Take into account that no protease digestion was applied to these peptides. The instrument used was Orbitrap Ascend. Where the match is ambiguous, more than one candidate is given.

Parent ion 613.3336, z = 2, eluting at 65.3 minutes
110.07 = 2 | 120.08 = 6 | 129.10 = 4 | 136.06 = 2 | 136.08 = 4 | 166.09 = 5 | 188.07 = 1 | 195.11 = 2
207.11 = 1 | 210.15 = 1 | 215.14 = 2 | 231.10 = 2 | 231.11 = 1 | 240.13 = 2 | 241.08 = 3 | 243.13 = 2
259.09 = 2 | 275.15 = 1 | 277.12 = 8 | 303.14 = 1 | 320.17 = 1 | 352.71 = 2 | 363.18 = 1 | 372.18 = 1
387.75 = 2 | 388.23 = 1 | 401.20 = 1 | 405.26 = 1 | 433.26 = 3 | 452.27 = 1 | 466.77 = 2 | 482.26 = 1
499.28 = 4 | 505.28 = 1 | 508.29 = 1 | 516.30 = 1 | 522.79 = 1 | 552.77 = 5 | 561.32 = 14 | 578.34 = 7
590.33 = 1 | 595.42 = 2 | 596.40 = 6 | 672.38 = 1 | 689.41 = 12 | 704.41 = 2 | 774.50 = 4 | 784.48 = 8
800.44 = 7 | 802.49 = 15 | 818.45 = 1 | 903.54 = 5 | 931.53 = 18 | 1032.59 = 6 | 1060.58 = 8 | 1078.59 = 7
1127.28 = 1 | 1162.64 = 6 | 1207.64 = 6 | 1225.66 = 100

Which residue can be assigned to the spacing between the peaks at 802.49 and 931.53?
That is a gap of 129.04, so it matches glutamate (E) (residue mass 129.04).

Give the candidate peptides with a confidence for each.
#1 RYLQKIEEF | 99%

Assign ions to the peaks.
immonium F 120.08
immonium Y 136.08
y1 166.09
y2-18 277.12
b2-17 303.14
b2 320.17
internal IEE 372.18
a3 405.26
b3 433.26
b4 561.32
b5-17 672.38
b5 689.41
a6 774.50
b6-18 784.48
b6 802.49
a7 903.54
b7 931.53
a8 1032.59
b8 1060.58
precursor 1225.66

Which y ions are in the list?
y1.